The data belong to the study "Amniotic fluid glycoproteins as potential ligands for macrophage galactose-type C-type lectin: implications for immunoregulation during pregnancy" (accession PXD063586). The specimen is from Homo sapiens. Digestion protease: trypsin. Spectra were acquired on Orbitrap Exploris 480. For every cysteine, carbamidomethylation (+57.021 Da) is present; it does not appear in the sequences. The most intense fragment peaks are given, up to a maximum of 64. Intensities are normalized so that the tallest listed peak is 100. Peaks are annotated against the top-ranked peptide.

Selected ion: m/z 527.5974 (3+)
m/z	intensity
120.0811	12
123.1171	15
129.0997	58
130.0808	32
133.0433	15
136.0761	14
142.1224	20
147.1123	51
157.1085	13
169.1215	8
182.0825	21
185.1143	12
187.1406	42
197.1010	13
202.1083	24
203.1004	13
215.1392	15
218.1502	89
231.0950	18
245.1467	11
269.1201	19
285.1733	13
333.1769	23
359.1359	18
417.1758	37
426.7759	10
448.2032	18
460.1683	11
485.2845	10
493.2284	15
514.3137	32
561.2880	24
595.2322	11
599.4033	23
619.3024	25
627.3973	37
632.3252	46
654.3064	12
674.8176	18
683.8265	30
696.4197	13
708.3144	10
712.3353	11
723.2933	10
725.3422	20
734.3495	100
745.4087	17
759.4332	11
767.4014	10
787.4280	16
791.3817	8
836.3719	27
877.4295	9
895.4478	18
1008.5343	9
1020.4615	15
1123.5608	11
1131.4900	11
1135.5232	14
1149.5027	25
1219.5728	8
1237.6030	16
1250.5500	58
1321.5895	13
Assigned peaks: 147.1123 y1 +K, 218.1502 y2 +A, 333.1769 y3 +D, 448.2032 y4 +D, 561.2880 y5 +L, 632.3252 y6 +A, 745.4087 y7 +I, 1123.5608 y10 +D[+21.9819]IQ, 1237.6030 y11 +N, 619.3024 y11(2+), 683.8265 y12(2+) +E, 734.3495 y13(2+) +T, 215.1392 b2 +IT, 595.2322 b5 +END[+21.9819], 708.3144 b6 +I, 836.3719 b7 +Q, 674.8176 y12-H2O(2+), 725.3422 y13-H2O(2+)
Candidate sequences:
- ITENDIQIALDDAK + a sodium ion in place of a proton (+21.982 Da) (site open), probability 90%